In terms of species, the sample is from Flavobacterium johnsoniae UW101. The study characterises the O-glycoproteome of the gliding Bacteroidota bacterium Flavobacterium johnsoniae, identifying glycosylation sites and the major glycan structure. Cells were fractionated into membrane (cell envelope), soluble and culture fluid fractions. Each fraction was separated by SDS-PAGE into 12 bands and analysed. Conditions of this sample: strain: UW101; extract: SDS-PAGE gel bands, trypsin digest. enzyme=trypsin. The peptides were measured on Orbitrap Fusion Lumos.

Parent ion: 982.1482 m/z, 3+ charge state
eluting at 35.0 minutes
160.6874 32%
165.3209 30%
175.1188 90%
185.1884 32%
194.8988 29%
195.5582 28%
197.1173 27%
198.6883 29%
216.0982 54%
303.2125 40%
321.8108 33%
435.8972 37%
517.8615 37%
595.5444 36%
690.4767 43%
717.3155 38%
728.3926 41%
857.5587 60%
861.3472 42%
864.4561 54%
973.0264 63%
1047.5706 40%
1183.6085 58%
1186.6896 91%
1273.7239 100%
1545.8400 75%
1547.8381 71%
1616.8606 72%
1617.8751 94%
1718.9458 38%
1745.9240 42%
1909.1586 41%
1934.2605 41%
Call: SSSGFNGTDFSIQAGNTSNSQSQLLIKR
Confidence: 90%
Modifications: none
Elemental formula: C123H198N38O46
Theoretical neutral mass: 2943.4322 Da
Precursor error: -3.2 ppm
Observed mass: 2943.423 Da
Order taken from the database: S1-F10, S11-Q13, G15-T17, N19-Q21, S22-I26
Annotation:
- y1+, 175.12
- y2+, 303.21
- y7+, 857.56
- y16-NH3++, 864.46
- y18++, 973.03
- y10+, 1186.69
- y11+, 1273.72
- y14+, 1545.84
- y15+, 1616.86
- y15+ M+1, 1617.88